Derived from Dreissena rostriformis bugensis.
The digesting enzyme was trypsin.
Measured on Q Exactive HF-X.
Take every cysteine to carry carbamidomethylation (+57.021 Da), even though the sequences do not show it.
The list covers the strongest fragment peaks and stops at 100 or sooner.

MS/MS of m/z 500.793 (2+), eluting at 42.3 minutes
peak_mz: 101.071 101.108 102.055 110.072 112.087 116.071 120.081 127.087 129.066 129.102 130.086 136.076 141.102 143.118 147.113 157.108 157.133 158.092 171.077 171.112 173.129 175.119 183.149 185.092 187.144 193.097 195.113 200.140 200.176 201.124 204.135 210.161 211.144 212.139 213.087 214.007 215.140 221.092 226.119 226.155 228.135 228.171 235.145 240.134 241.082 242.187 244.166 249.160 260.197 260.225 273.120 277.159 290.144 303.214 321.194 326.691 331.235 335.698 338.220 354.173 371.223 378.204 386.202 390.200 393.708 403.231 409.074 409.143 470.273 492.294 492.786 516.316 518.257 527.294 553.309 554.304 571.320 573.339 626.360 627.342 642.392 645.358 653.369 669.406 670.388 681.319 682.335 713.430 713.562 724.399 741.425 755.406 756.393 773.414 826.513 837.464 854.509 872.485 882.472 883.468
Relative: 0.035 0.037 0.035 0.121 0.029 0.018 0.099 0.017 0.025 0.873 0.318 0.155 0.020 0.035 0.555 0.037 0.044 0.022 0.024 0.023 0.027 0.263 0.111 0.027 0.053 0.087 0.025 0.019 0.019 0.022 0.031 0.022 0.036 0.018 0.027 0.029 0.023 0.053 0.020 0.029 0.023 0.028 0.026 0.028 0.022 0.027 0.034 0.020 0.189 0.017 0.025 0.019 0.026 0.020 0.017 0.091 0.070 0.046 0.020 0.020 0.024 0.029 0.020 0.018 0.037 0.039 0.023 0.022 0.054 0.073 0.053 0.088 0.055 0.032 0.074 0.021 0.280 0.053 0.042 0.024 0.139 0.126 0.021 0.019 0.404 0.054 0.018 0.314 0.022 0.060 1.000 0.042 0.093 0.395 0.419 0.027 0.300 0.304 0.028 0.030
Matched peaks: 175.119 is y1 +R, 290.144 is y2 +D, 403.231 is y3 +L, 516.316 is y4 +L, 645.358 is y5 +E, 773.414 is y6 +Q, 872.485 is y7 +V, 228.171 is b2 +KV, 157.108 is y1-H2O, 158.092 is y1-NH3, 273.120 is y2-NH3, 386.202 is y3-NH3, 627.342 is y5-H2O, 755.406 is y6-H2O, 756.393 is y6-NH3, 378.204 is y6-H2O(2+), 210.161 is b2-H2O, 211.144 is b2-NH3, 338.220 is b3-H2O, 101.108 is a1, 200.176 is a2, 101.071 is Imm-Q, 102.055 is Imm-E, 112.087 is Imm-R-NH3
Possible peptides:
* KVQELLDR (confidence 99%)
Molecular formula: C43H77N13O14
Monoisotopic mass: 999.5713 Da
Share of listed intensity explained: 20%
Bonds covered: 7 of 7
Residues the ladder does not order: none